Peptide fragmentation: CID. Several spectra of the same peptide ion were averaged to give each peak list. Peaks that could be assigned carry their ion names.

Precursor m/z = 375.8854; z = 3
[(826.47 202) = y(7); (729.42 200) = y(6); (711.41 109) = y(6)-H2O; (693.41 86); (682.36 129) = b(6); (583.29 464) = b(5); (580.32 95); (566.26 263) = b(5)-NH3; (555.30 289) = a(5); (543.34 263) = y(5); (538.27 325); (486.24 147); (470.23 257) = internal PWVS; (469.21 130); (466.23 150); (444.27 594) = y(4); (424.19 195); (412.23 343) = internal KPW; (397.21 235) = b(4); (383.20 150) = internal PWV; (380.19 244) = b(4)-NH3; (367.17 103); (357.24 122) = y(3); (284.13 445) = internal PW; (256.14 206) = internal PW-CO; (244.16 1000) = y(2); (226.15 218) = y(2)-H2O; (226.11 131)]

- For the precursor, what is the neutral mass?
  Applying (m/z − 1.00728) × 3 yields 1124.634 Da.

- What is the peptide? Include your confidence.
  GNKPWVSLPK 0.99

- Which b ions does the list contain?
  b4, b5 and b6.

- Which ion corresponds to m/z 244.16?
  At m/z 244.16 the ion is y(2), which denotes the last 2 residues (PK), charge 1+.